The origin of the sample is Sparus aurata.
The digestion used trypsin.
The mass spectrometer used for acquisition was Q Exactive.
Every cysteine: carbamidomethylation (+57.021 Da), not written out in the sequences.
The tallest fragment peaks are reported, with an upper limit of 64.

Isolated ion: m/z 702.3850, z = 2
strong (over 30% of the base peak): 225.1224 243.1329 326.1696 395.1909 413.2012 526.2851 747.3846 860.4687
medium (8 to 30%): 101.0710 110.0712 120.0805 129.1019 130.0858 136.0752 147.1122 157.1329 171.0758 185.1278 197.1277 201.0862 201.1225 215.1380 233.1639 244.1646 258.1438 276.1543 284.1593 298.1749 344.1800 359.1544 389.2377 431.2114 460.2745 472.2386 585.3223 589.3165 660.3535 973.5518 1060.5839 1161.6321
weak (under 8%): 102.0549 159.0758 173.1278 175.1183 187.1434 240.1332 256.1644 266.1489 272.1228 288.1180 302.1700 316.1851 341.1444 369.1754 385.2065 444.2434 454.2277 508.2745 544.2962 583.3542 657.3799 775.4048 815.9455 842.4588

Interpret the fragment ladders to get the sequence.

Converting the precursor at m/z 702.3850 (2+) to neutral mass gives 1402.755 Da.

y series (read from the C-terminus; start 19.018, water plus a proton):
y1 147.1122: +128.0944 = K
y2 276.1543: +129.0421 = E
y3 389.2377: +113.0834 = L/I
y4 460.2745: +71.0368 = A
y5 589.3165: +129.0420 = E
y6 660.3535: +71.0370 = A
y7 747.3846: +87.0311 = S
y8 860.4687: +113.0841 = L/I
y9 973.5518: +113.0831 = L/I
y10 1060.5839: +87.0321 = S
y11 1161.6321: +101.0482 = T
Step from the final y ion to the whole peptide (MH+): 242.13 = possibly E + L/I, or K + N (order not shown)

b ladder (N-terminus first), start = proton (1.007):
b2 243.1329: +242.1256 = possibly E + L/I, or K + N (order not shown)
b3 344.1800: +101.0471 = T
b4 431.2114: +87.0314 = S
b5 544.2962: +113.0848 = L/I
b6 657.3799: +113.0837 = L/I

So far the sequence reads (242.1256 Da)TSLLSAEALEK, with masses in place of the unread parts. Read L as L or I.

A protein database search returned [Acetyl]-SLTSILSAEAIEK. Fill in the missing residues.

[Acetyl]-SL accounts for the 242.1256 gap (calc. 242.127).
Total: 1402.756 Da calculated, 1402.755 Da from the precursor.

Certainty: very strong
Assigned peaks: y8 = 860.4687, b4-H2O = 413.2012, y7 = 747.3846, b2-H2O = 225.1224, b2 = 243.1329, b5-H2O = 526.2851, b3-H2O = 326.1696, y10 = 1060.5839, y4 = 460.2745, y6 = 660.3535, y9 = 973.5518, SAEA internal = 359.1544, y2 = 276.1543, b3 = 344.1800, y1 = 147.1122, y1-H2O = 129.1019, y2-H2O = 258.1438, y3 = 389.2377, y5 = 589.3165, AI internal = 185.1278, LTS-H2O internal = 284.1593, AI-CO internal = 157.1329, SI internal = 201.1225, AE internal = 201.0862, y1-NH3 = 130.0858, y11 = 1161.6321, b4 = 431.2114, a2 = 215.1380, AEA internal = 272.1228, SI-CO internal = 173.1278, a1 = 102.0549, SAE internal = 288.1180, b5 = 544.2962, AEAI internal = 385.2065, b6 = 657.3799, a3 = 316.1851, SA internal = 159.0758, LTS internal = 302.1700, y8-H2O = 842.4588